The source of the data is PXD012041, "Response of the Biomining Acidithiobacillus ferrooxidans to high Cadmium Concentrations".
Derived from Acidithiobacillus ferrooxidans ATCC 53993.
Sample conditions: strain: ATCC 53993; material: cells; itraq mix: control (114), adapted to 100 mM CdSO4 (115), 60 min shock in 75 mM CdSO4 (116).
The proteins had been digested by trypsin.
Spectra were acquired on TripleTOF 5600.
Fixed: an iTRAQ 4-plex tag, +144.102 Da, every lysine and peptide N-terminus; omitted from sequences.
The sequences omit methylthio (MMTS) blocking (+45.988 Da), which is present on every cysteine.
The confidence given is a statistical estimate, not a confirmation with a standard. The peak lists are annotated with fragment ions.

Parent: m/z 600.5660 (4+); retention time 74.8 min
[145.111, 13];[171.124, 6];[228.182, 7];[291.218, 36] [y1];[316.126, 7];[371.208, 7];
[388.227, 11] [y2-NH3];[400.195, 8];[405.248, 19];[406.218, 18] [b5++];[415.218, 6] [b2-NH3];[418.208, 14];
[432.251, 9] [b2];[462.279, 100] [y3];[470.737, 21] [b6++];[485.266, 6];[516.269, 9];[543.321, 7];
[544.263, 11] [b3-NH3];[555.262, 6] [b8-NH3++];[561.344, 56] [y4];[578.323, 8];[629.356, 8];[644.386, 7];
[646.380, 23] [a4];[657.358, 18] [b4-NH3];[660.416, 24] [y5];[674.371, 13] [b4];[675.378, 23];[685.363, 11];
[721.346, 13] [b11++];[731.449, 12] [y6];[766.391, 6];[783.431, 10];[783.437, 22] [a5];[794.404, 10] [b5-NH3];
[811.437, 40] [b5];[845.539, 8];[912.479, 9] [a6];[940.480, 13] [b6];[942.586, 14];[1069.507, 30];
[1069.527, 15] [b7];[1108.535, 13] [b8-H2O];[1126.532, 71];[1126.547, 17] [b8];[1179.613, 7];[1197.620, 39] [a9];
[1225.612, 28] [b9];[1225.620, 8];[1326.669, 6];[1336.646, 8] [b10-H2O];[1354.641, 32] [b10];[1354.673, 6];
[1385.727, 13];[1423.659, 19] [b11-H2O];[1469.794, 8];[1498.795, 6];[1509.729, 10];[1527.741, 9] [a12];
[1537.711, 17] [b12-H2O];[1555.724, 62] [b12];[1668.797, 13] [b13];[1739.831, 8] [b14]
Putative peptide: MRELHEEGVESNLAVVGNK
Posterior probability: 99%
Alternatives: nothing close
Monoisotopic mass: 2398.2518 Da
Mass error: -7.0 ppm
Bonds covered: 15 of 18
Protein match: ATP synthase gamma chain (atpG, B5ER43)
Measured neutral mass: 2398.235 Da